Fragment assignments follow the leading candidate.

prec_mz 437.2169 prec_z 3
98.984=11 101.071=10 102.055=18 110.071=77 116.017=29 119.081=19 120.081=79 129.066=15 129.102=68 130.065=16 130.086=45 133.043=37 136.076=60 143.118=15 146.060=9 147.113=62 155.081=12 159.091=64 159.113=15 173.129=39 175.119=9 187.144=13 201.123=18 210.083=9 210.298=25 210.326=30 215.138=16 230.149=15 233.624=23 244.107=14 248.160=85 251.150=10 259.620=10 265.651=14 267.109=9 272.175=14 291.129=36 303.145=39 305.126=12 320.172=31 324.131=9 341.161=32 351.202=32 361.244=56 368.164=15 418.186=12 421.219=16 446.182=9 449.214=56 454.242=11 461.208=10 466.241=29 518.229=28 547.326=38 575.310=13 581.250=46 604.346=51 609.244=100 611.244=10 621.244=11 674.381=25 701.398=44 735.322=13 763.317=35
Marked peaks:
y1+	147.113
y2+	248.160
y3+	361.244
y4+	547.326
y5+	604.346
y6+	701.398
y6++	351.202
b2+	320.172
b3+	449.214
b4+	609.244
b4++	305.126
b6+	763.317
y1-H2O+	129.102
y1-NH3+	130.086
y2-H2O+	230.149
y4-NH3++	265.651
b2-NH3+	303.145
a3+	421.219
a4+	581.250
a6+	735.322
int(PG)	155.081
int(LT-CO)	187.144
int(LT)	215.138
int(GW)	244.107
int(PGW)	341.161
int(REC(+57.02))	446.182
int(PGWL)	454.242
immonium E	102.055
immonium C(cam)	133.043
immonium Y	136.076
immonium W	159.091
Match: YREC(+57.02)PGWLTK, probability 99%
Modifications: carbamidomethylation on C4
Elemental formula: C59H88N16O16S
Share of listed intensity explained: 62%
Precursor neutral mass: 1308.629 Da

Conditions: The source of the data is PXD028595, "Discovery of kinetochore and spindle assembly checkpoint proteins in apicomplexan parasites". Organism(s): Plasmodium berghei anka. Experimental condition: strain: ANKA; extract: immunoprecipitation (on-bead digest). MS instrument: Q Exactive HF.